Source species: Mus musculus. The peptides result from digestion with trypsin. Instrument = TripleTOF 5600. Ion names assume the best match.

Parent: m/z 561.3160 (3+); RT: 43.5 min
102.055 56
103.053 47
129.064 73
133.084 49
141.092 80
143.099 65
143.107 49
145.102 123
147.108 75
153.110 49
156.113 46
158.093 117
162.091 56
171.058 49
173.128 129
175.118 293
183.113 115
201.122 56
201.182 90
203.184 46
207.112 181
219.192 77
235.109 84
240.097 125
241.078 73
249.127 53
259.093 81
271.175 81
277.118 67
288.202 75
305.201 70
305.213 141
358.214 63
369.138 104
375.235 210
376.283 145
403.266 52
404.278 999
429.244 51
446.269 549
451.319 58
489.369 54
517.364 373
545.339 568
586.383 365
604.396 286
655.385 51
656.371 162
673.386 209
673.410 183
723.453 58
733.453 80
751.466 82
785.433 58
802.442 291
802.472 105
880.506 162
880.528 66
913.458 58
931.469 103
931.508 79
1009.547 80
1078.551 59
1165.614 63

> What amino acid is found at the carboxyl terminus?
Arginine [R].

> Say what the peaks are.
102.055 [imm(E)], 158.093 [y1-NH3+], 173.128 [int(IS-CO)], 175.118 [y1+], 183.113 [int(IS-H2O)], 201.122 [int(IS)], 207.112 [int(SF-CO)], 235.109 [int(SF)], 259.093 [int(EE)], 271.175 [y2-NH3+], 277.118 [int(FE)], 288.202 [y2+], 305.213 [tag ion], 375.235 [y3+], 376.283 [a1+], 404.278 [b1+], 429.244 [y4-NH3+], 446.269 [y4+], 489.369 [a2+], 517.364 [b2+], 545.339 [y5+], 586.383 [b3-H2O+], 604.396 [b3+], 655.385 [y6-H2O+], 656.371 [y6-NH3+], 733.453 [b4-H2O+], 751.466 [b4+], 802.442 [y7+], 880.506 [b5+], 1009.547 [b6+], 1078.551 [y9+]

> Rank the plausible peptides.
(+304.21)-VISFEEQVASIR (99%)

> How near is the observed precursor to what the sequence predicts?
The m/z calculates to 561.3191, so the error is -5.4 ppm.

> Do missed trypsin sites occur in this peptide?
Zero.